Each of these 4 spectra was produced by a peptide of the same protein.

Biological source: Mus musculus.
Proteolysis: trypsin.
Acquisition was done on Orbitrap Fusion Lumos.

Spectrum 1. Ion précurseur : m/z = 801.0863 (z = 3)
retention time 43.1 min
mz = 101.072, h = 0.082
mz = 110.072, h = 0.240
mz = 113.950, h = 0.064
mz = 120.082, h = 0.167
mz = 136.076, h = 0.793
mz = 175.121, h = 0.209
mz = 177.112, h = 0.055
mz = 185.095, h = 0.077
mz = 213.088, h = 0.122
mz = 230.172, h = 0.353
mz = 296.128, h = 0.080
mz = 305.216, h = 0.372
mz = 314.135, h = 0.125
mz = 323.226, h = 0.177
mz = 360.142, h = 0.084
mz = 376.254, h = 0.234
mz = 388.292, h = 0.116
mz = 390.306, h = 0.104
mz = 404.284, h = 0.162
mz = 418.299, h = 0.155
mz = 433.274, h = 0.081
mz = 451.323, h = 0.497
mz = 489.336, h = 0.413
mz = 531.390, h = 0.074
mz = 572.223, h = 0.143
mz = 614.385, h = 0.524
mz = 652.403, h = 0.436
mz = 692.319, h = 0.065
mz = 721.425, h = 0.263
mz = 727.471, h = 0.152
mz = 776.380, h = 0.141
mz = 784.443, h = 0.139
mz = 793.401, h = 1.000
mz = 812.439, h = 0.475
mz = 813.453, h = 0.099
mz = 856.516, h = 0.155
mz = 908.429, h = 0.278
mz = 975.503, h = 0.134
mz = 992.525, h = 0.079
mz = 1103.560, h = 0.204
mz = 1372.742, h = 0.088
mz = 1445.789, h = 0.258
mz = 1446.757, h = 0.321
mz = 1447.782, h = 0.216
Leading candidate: [TMTpro]-ALYC[Carbamidomethyl]YQPDTEEIYK[TMTpro]
ID confidence: 99%
Assigned peaks:
mz = 101.072, h = 0.082, label = Q immonium
mz = 110.072, h = 0.240, label = n/a
mz = 113.950, h = 0.064, label = n/a
mz = 120.082, h = 0.167, label = n/a
mz = 136.076, h = 0.793, label = Y immonium
mz = 175.121, h = 0.209, label = n/a
mz = 177.112, h = 0.055, label = n/a
mz = 185.095, h = 0.077, label = PD-CO internal
mz = 213.088, h = 0.122, label = PD internal
mz = 230.172, h = 0.353, label = n/a
mz = 296.128, h = 0.080, label = PDT-H2O internal
mz = 305.216, h = 0.372, label = tag ion
mz = 314.135, h = 0.125, label = PDT internal
mz = 323.226, h = 0.177, label = n/a
mz = 360.142, h = 0.084, label = TEE internal
mz = 376.254, h = 0.234, label = b1
mz = 388.292, h = 0.116, label = n/a
mz = 390.306, h = 0.104, label = n/a
mz = 404.284, h = 0.162, label = n/a
mz = 418.299, h = 0.155, label = n/a
mz = 433.274, h = 0.081, label = n/a
mz = 451.323, h = 0.497, label = y1
mz = 489.336, h = 0.413, label = b2
mz = 531.390, h = 0.074, label = n/a
mz = 572.223, h = 0.143, label = PDTEE internal
mz = 614.385, h = 0.524, label = y2
mz = 652.403, h = 0.436, label = b3
mz = 692.319, h = 0.065, label = n/a
mz = 721.425, h = 0.263, label = n/a
mz = 727.471, h = 0.152, label = y3
mz = 776.380, h = 0.141, label = n/a
mz = 784.443, h = 0.139, label = a4
mz = 793.401, h = 1.000, label = n/a
mz = 812.439, h = 0.475, label = b4
mz = 813.453, h = 0.099, label = n/a
mz = 856.516, h = 0.155, label = y4
mz = 908.429, h = 0.278, label = n/a
mz = 975.503, h = 0.134, label = b5
mz = 992.525, h = 0.079, label = n/a
mz = 1103.560, h = 0.204, label = b6
mz = 1372.742, h = 0.088, label = n/a
mz = 1445.789, h = 0.258, label = n/a
mz = 1446.757, h = 0.321, label = n/a
mz = 1447.782, h = 0.216, label = n/a

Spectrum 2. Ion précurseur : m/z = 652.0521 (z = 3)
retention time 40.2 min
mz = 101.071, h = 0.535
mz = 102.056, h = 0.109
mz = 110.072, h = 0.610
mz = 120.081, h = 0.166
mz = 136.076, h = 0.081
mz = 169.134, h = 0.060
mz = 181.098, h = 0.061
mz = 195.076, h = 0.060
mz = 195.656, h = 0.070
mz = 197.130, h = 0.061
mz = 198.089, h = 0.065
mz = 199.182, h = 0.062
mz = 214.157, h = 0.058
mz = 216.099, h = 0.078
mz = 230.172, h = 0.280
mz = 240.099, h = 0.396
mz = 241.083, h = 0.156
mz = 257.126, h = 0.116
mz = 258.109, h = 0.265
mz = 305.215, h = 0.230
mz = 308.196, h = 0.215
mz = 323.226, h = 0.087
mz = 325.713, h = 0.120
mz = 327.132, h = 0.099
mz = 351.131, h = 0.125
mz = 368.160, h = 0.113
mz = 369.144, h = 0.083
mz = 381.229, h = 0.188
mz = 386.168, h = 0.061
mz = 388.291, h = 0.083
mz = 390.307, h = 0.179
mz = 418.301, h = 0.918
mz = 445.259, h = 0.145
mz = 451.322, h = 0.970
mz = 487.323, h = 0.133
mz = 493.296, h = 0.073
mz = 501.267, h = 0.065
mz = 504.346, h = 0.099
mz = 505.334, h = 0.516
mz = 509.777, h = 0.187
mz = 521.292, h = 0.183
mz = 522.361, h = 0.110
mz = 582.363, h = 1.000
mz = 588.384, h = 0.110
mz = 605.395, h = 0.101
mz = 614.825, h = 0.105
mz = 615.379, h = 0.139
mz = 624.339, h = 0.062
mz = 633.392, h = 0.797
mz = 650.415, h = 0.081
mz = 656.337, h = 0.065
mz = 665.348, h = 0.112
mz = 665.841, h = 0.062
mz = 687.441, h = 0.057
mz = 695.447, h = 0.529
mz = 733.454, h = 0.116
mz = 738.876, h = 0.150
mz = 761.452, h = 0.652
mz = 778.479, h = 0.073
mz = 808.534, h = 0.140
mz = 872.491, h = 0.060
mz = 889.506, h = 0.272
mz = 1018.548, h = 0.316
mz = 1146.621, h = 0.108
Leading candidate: [TMTpro]-ISQQQEQLLMK[TMTpro]
ID confidence: 99%
Assigned peaks:
mz = 101.071, h = 0.535, label = Q immonium
mz = 102.056, h = 0.109, label = E immonium
mz = 110.072, h = 0.610, label = n/a
mz = 120.081, h = 0.166, label = n/a
mz = 136.076, h = 0.081, label = n/a
mz = 169.134, h = 0.060, label = n/a
mz = 181.098, h = 0.061, label = n/a
mz = 195.076, h = 0.060, label = n/a
mz = 195.656, h = 0.070, label = n/a
mz = 197.130, h = 0.061, label = n/a
mz = 198.089, h = 0.065, label = SQ-H2O internal
mz = 199.182, h = 0.062, label = n/a
mz = 214.157, h = 0.058, label = n/a
mz = 216.099, h = 0.078, label = SQ internal
mz = 230.172, h = 0.280, label = n/a
mz = 240.099, h = 0.396, label = QE-H2O internal
mz = 241.083, h = 0.156, label = n/a
mz = 257.126, h = 0.116, label = QQ internal
mz = 258.109, h = 0.265, label = QE internal
mz = 305.215, h = 0.230, label = tag ion
mz = 308.196, h = 0.215, label = n/a
mz = 323.226, h = 0.087, label = n/a
mz = 325.713, h = 0.120, label = n/a
mz = 327.132, h = 0.099, label = n/a
mz = 351.131, h = 0.125, label = n/a
mz = 368.160, h = 0.113, label = QQE-H2O internal
mz = 369.144, h = 0.083, label = n/a
mz = 381.229, h = 0.188, label = n/a
mz = 386.168, h = 0.061, label = QQE internal
mz = 388.291, h = 0.083, label = n/a
mz = 390.307, h = 0.179, label = a1
mz = 418.301, h = 0.918, label = b1
mz = 445.259, h = 0.145, label = n/a
mz = 451.322, h = 0.970, label = y1
mz = 487.323, h = 0.133, label = b2-H2O
mz = 493.296, h = 0.073, label = n/a
mz = 501.267, h = 0.065, label = n/a
mz = 504.346, h = 0.099, label = n/a
mz = 505.334, h = 0.516, label = b2
mz = 509.777, h = 0.187, label = n/a
mz = 521.292, h = 0.183, label = n/a
mz = 522.361, h = 0.110, label = n/a
mz = 582.363, h = 1.000, label = y2
mz = 588.384, h = 0.110, label = n/a
mz = 605.395, h = 0.101, label = a3
mz = 614.825, h = 0.105, label = n/a
mz = 615.379, h = 0.139, label = b3-H2O
mz = 624.339, h = 0.062, label = n/a
mz = 633.392, h = 0.797, label = b3
mz = 650.415, h = 0.081, label = n/a
mz = 656.337, h = 0.065, label = n/a
mz = 665.348, h = 0.112, label = n/a
mz = 665.841, h = 0.062, label = n/a
mz = 687.441, h = 0.057, label = n/a
mz = 695.447, h = 0.529, label = y3
mz = 733.454, h = 0.116, label = a4
mz = 738.876, h = 0.150, label = n/a
mz = 761.452, h = 0.652, label = b4
mz = 778.479, h = 0.073, label = n/a
mz = 808.534, h = 0.140, label = y4
mz = 872.491, h = 0.060, label = b5-NH3
mz = 889.506, h = 0.272, label = b5
mz = 1018.548, h = 0.316, label = b6
mz = 1146.621, h = 0.108, label = b7

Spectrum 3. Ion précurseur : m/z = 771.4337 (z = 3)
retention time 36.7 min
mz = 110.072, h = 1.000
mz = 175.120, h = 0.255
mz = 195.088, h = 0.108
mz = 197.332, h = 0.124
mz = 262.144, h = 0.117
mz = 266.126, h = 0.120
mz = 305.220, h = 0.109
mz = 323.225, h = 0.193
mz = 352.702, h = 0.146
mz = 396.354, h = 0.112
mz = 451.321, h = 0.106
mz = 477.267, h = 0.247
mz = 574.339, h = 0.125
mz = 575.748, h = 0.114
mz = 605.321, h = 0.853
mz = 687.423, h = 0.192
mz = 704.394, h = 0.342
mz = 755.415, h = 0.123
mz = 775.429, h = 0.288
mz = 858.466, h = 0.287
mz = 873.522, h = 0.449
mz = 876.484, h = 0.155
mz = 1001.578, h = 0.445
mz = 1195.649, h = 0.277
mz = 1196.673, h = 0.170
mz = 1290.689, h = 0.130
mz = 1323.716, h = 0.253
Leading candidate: [TMTpro]-GDQVATLQGHQSVIQALSR
ID confidence: 90%
Assigned peaks:
mz = 110.072, h = 1.000, label = H immonium
mz = 175.120, h = 0.255, label = y1
mz = 195.088, h = 0.108, label = GH internal
mz = 197.332, h = 0.124, label = n/a
mz = 262.144, h = 0.117, label = n/a
mz = 266.126, h = 0.120, label = HQ internal
mz = 305.220, h = 0.109, label = n/a
mz = 323.225, h = 0.193, label = n/a
mz = 352.702, h = 0.146, label = n/a
mz = 396.354, h = 0.112, label = n/a
mz = 451.321, h = 0.106, label = n/a
mz = 477.267, h = 0.247, label = b2
mz = 574.339, h = 0.125, label = y5
mz = 575.748, h = 0.114, label = n/a
mz = 605.321, h = 0.853, label = b3
mz = 687.423, h = 0.192, label = y6
mz = 704.394, h = 0.342, label = b4
mz = 755.415, h = 0.123, label = n/a
mz = 775.429, h = 0.288, label = b5
mz = 858.466, h = 0.287, label = b6-H2O
mz = 873.522, h = 0.449, label = y8
mz = 876.484, h = 0.155, label = b6
mz = 1001.578, h = 0.445, label = y9
mz = 1195.649, h = 0.277, label = y11
mz = 1196.673, h = 0.170, label = n/a
mz = 1290.689, h = 0.130, label = n/a
mz = 1323.716, h = 0.253, label = y12

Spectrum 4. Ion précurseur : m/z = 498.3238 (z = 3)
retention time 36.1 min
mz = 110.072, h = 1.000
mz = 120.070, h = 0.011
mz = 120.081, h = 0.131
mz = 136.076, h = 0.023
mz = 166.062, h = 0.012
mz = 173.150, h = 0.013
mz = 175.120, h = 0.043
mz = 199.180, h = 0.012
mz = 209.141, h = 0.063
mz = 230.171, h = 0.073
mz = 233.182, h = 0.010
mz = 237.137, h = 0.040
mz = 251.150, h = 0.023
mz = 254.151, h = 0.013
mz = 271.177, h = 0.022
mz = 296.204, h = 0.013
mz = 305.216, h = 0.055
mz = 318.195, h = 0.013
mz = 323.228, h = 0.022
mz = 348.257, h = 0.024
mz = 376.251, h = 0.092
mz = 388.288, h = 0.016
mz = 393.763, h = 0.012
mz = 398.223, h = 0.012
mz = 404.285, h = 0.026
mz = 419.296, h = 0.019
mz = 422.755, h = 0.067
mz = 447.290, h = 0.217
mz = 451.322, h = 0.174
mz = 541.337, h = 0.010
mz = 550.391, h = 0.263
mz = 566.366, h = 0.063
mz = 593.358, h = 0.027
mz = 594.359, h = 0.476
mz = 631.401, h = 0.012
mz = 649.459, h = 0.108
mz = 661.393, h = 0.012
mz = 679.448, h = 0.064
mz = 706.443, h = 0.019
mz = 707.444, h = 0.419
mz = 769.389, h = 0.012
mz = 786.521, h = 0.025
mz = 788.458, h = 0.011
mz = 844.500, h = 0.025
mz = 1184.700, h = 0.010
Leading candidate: [TMTpro]-AAFLHVVK[TMTpro]
ID confidence: 99%
Assigned peaks:
mz = 110.072, h = 1.000, label = H immonium
mz = 120.070, h = 0.011, label = n/a
mz = 120.081, h = 0.131, label = F immonium
mz = 136.076, h = 0.023, label = n/a
mz = 166.062, h = 0.012, label = n/a
mz = 173.150, h = 0.013, label = n/a
mz = 175.120, h = 0.043, label = n/a
mz = 199.180, h = 0.012, label = n/a
mz = 209.141, h = 0.063, label = HV-CO internal
mz = 230.171, h = 0.073, label = n/a
mz = 233.182, h = 0.010, label = n/a
mz = 237.137, h = 0.040, label = HV internal
mz = 251.150, h = 0.023, label = LH internal
mz = 254.151, h = 0.013, label = n/a
mz = 271.177, h = 0.022, label = n/a
mz = 296.204, h = 0.013, label = n/a
mz = 305.216, h = 0.055, label = tag ion
mz = 318.195, h = 0.013, label = n/a
mz = 323.228, h = 0.022, label = n/a
mz = 348.257, h = 0.024, label = a1
mz = 376.251, h = 0.092, label = b1
mz = 388.288, h = 0.016, label = n/a
mz = 393.763, h = 0.012, label = y4²⁺
mz = 398.223, h = 0.012, label = FLH internal
mz = 404.285, h = 0.026, label = n/a
mz = 419.296, h = 0.019, label = a2
mz = 422.755, h = 0.067, label = b5²⁺
mz = 447.290, h = 0.217, label = b2
mz = 451.322, h = 0.174, label = y1
mz = 541.337, h = 0.010, label = n/a
mz = 550.391, h = 0.263, label = y2
mz = 566.366, h = 0.063, label = a3
mz = 593.358, h = 0.027, label = n/a
mz = 594.359, h = 0.476, label = b3
mz = 631.401, h = 0.012, label = n/a
mz = 649.459, h = 0.108, label = y3
mz = 661.393, h = 0.012, label = n/a
mz = 679.448, h = 0.064, label = a4
mz = 706.443, h = 0.019, label = n/a
mz = 707.444, h = 0.419, label = b4
mz = 769.389, h = 0.012, label = n/a
mz = 786.521, h = 0.025, label = y4
mz = 788.458, h = 0.011, label = n/a
mz = 844.500, h = 0.025, label = b5
mz = 1184.700, h = 0.010, label = n/a

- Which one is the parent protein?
  Calmodulin-regulated spectrin-associated protein 1 (Camsap1, A2AHC3).